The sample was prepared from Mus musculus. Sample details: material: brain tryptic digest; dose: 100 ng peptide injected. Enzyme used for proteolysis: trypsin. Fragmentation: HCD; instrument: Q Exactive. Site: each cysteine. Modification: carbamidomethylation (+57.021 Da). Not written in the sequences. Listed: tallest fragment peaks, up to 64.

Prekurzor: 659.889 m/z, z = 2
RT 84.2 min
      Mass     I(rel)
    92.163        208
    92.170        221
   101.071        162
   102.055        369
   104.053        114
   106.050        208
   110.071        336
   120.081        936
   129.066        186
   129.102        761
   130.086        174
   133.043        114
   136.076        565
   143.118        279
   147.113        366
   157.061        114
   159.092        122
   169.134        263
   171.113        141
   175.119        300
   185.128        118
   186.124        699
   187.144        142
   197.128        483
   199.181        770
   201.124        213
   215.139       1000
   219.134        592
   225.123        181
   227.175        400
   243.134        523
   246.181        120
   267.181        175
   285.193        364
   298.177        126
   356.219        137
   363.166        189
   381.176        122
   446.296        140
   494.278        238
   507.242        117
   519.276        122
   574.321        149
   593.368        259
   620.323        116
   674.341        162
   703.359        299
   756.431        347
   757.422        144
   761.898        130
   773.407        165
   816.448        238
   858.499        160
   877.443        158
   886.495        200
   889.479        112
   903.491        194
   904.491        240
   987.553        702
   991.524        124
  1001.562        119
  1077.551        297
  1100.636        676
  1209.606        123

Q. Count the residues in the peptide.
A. Residue count: 12.

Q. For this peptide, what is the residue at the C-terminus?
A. Serine, i.e. S.

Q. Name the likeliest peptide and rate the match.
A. GKVPVTYLELLS [99%]

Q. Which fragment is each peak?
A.
ion	m/z
imm(E)	102.055
y1	106.050
imm(Y)	136.076
b2	186.124
y2-H2O	201.124
y2	219.134
b3-H2O	267.181
b3	285.193
int PVT	298.177
int LEL	356.219
b9 2+	494.278
int TYLE	507.242
int PVTYL	574.321
b9	987.553
b10	1100.636

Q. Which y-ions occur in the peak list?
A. y1 and y2.